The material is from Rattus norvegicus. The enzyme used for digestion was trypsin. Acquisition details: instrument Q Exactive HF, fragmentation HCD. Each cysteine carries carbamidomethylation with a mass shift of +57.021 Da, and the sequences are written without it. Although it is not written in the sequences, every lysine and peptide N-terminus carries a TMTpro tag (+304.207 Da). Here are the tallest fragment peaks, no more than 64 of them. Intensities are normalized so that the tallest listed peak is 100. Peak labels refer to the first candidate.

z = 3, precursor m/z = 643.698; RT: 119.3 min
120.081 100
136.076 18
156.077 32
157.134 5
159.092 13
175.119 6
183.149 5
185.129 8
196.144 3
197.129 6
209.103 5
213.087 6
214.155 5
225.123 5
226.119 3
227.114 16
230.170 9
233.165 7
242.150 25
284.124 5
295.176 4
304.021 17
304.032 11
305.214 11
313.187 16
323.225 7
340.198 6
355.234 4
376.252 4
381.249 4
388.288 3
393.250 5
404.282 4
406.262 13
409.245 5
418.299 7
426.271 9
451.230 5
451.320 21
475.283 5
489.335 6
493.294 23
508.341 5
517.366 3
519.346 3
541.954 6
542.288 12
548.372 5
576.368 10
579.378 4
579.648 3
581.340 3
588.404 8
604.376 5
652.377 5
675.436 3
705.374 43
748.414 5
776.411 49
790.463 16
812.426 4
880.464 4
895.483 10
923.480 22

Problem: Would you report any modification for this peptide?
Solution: No, there is none to report.

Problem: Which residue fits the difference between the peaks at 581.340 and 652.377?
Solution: That is a gap of 71.037, so it matches alanine (A) (residue mass 71.037).

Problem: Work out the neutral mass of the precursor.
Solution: Using (m/z − 1.00728) × 3, the mass is 1928.072 Da.

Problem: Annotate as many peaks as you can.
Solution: 120.081 is immonium F | 156.077 is y1 | 157.134 is int LA-CO | 185.129 is int LA | 209.103 is y2-H2O | 213.087 is int PD | 214.155 is int IQ-CO | 226.119 is y4-NH3++ | 227.114 is y2 | 242.150 is int IQ | 284.124 is int PDA | 305.214 is cleaved tag | 313.187 is int QLA | 340.198 is y3 | 355.234 is int IQL | 406.262 is b1 | 426.271 is int IQLA | 451.230 is y4-NH3 | 475.283 is b2-H2O | 493.294 is b2 | 581.340 is y5 | 652.377 is y6 | 705.374 is b4 | 748.414 is a5 | 776.411 is b5 | 895.483 is a6 | 923.480 is b6

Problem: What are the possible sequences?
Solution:
1) TSPDAFIQLALQLAH - secure

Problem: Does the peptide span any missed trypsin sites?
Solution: The peptide contains none.

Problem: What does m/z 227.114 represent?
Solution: Peak at m/z 227.114, assigned y2: the last 2 residues (AH), charge 1+.

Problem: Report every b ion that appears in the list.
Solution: b1, b2, b4, b5 and b6.